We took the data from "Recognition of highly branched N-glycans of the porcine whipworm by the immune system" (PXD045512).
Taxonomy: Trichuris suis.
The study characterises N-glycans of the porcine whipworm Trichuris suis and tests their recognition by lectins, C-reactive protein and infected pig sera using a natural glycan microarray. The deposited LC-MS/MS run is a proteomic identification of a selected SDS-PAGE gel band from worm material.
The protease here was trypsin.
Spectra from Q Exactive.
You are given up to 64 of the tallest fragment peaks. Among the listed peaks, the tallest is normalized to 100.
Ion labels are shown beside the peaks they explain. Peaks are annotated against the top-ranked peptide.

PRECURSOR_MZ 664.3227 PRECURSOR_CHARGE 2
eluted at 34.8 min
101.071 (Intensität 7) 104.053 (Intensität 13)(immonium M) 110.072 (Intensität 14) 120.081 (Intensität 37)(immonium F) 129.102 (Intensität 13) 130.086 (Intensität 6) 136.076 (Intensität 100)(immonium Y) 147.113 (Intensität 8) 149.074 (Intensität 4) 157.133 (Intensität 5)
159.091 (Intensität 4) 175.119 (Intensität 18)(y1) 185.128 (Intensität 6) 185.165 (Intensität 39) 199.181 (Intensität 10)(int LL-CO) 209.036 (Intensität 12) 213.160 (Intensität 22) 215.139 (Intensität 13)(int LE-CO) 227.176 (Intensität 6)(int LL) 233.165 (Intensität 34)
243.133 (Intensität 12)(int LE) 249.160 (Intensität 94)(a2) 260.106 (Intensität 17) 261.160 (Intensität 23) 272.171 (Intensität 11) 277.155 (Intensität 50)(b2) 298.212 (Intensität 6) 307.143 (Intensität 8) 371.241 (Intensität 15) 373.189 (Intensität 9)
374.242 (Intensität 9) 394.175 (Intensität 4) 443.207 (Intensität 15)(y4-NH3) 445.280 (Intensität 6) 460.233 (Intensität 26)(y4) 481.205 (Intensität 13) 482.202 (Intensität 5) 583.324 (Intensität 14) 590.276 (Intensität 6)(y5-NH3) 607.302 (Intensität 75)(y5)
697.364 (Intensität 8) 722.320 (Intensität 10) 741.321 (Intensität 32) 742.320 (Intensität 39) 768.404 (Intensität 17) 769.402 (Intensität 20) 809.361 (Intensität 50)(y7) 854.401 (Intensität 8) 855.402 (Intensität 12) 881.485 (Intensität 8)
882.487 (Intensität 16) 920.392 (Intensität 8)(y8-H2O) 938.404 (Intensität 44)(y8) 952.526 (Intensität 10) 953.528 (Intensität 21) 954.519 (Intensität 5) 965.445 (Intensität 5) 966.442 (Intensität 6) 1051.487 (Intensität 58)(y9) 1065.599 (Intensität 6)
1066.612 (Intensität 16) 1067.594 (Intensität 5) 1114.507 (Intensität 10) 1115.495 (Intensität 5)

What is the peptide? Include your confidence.
YLLESDFPGMR
Reliability: confident